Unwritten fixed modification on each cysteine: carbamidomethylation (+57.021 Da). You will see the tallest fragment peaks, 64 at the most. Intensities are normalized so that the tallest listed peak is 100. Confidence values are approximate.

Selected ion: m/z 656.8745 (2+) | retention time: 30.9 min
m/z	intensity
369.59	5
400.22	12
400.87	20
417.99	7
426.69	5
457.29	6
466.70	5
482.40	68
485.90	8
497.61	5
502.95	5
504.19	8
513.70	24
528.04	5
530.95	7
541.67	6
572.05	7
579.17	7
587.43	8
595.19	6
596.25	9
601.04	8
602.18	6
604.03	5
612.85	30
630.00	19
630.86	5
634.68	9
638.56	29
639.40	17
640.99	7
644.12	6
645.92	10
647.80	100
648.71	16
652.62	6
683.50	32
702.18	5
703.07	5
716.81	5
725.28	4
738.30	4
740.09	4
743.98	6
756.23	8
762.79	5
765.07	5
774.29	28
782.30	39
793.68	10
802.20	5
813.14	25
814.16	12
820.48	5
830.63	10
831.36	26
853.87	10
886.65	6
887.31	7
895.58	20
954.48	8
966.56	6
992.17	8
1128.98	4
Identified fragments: 647.80: parent-18^2+, 482.40: y4, 782.30: y7, 683.50: y6, 831.36: b8, 895.58: y8, 400.22: b4-18, 596.25: y5, 417.99: b4, 579.17: y5-17, 966.56: y9
Proposed peptides:
1. QFAAIVSNPPIR: 99%
Elemental formula: C60H97N17O16
Monoisotopic mass: 1311.7299 Da
Precursor error: +3.4 ppm
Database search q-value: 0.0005
Order not shown by the fragments: Q1-A3, P9-R12

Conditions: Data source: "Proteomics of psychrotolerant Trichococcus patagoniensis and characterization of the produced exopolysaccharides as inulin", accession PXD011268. The sample was prepared from Trichococcus patagoniensis. Sample conditions: strain: DSM 18806T; material: cells; treatment: growth at 30 °C; extract: French press lysate, in-gel tryptic digest; fraction: gel slice c. Enzyme: trypsin. Recorded with CID fragmentation (instrument: LTQ Orbitrap). MS2 resolution: low (0.5 m/z tolerance).